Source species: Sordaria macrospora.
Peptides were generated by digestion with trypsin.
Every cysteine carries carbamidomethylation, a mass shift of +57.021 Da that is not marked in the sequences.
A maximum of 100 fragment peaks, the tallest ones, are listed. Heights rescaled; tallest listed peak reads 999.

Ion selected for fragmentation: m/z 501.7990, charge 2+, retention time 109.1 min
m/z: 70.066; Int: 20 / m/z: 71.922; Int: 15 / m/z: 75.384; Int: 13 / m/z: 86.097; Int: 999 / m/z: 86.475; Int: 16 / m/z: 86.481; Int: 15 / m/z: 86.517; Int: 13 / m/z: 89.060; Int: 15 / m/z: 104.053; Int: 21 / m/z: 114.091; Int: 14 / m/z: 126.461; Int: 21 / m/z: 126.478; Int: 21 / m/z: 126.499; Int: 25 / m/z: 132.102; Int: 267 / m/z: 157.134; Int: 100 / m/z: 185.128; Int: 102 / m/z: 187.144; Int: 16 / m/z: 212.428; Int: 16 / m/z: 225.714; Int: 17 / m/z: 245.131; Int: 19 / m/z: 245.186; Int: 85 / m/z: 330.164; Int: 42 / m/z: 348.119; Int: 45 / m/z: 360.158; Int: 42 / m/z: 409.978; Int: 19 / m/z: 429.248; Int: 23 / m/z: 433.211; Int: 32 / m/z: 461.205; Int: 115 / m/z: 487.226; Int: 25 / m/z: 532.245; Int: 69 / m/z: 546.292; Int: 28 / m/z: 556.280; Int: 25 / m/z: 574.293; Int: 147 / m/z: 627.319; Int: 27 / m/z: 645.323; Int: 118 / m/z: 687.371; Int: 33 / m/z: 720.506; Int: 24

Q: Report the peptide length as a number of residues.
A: Residue count: 9.

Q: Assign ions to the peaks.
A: y1 +L (132.102), y2 +I (245.186), b3 +ITD (330.164), b4 +M (461.205), b5 +L (574.293), b6 +I (687.371), y1-H2O (114.091), b5-H2O (556.280), a2 (187.144), a4 (433.211), a5 (546.292), int(IA-CO) (157.134), int(IA) (185.128), int(ML) (245.131), int(TDM) (348.119), int(DML) (360.158), Imm-L/I (86.097), Imm-M (104.053)

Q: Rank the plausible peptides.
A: ITDMLIAIL
How sure: 0.99

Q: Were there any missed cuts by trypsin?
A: Missed cleavages: none.

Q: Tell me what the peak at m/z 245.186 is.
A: Ion: y2. m/z: 245.186. Corresponds to the last 2 residues (IL), charge 1+.

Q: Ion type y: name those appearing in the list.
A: y1 and y2.